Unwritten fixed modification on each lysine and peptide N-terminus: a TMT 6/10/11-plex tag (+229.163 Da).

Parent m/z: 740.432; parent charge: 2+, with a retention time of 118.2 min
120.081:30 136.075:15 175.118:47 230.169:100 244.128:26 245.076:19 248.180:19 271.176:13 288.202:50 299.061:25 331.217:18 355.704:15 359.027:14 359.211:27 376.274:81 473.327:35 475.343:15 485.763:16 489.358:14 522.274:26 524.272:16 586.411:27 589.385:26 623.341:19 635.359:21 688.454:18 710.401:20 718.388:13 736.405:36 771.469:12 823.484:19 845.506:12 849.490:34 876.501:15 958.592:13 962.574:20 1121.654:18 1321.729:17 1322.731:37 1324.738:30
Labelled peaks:
175.12 → y1
288.20 → y2
845.51 → y7
958.59 → y8
1121.65 → y9
359.21 → b1
522.27 → b2
635.36 → b3
736.41 → b4
849.49 → b5
962.57 → b6
271.18 → y2-NH3
718.39 → b4-H2O
331.22 → a1
136.08 → imm. Y
230.17 → cleaved tag
Hits: {"EYITLLTELR": "secure"}
PTMs: only the fixed ones
Calculated mass: 1478.8547 Da
Matched intensity: 45%
Bonds covered: 8 of 9
From protein: Sodium/calcium exchanger Calx (Calx, Q9VDG5)
Residues: 358-367
Neutral mass: 1478.849 Da

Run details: Origin (species): Drosophila melanogaster. Sample conditions: run type: fraction series; strain: w1118; material: thorax (skeletal muscle), male; mixed conditions: age 1 week and 8 weeks; fraction: 2. Cleaved with trypsin. For these measurements the instrument was Orbitrap Fusion and fragmentation was done by HCD.